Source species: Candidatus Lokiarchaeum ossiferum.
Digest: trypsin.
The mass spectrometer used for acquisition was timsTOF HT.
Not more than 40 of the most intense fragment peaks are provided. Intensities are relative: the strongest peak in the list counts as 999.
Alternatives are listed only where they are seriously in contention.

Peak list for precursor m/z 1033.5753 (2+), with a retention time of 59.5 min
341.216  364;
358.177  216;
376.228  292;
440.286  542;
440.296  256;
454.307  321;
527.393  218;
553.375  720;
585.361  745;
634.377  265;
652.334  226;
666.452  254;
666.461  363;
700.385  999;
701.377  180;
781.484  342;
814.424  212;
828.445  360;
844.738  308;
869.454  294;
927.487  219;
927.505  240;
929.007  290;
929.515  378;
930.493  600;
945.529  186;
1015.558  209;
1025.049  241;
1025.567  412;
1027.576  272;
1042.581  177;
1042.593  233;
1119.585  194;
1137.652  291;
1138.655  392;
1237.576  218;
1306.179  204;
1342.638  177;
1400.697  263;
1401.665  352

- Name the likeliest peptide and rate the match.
  IVVQIIDDQLTQDPLLDK [99%]

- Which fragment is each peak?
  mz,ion
341.216,VQI internal
440.286,b4
553.375,b5
585.361,y5
666.452,b6
700.385,y6
781.484,b7
828.445,y7
869.454,y15-NH3^2+
927.505,y16^2+
1025.049,prec-NH3^2+
1025.567,y9-NH3
1042.581,y9
1137.652,b10
1138.655,b10 iso1
1400.697,y12

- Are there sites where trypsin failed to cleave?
  No.

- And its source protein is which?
  GPP34 family phosphoprotein (NEF87_001745, A0ABY6HPM0), residues 58 to 75.